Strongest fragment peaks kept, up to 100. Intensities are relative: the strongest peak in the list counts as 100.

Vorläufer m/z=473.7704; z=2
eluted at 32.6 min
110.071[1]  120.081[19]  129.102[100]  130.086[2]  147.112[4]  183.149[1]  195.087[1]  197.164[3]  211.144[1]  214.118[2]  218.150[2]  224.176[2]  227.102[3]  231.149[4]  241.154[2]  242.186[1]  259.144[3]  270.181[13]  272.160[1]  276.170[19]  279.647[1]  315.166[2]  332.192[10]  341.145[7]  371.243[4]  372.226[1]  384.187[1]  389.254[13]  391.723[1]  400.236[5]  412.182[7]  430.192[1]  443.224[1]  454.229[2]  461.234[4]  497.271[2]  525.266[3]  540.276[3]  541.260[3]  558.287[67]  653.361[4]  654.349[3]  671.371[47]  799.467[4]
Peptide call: FKLPENAK [99%]
Modified residues: none; Formula: C44H71N11O12; Theoretical neutral mass: 945.5284 Da; Mass error: -2.2 ppm; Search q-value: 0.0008; Order not fixed by the main ion series: none
Interpreted peaks: 147.112 y1, 218.150 y2, 332.192 y3, 461.234 y4, 558.287 y5, 279.647 y5²⁺, 671.371 y6, 799.467 y7, 400.236 y7²⁺, 276.170 b2, 389.254 b3, 129.102 y1-H2O, 130.086 y1-NH3, 315.166 y3-NH3, 443.224 y4-H2O, 540.276 y5-H2O, 541.260 y5-NH3, 653.361 y6-H2O, 654.349 y6-NH3, 391.723 y7-NH3²⁺, 259.144 b2-NH3, 371.243 b3-H2O, 372.226 b3-NH3, 183.149 LP-CO internal, 211.144 LP internal, 227.102 PE internal, 242.186 KL internal, 341.145 PEN internal, 412.182 PENA internal, 454.229 LPEN internal, 120.081 imm. F

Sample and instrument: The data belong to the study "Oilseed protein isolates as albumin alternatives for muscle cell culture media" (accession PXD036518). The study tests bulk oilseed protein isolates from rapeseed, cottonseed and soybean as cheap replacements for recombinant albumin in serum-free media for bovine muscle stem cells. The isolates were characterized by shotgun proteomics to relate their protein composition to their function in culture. Enzyme: trypsin. Recorded with HCD fragmentation (instrument: Orbitrap Exploris 480).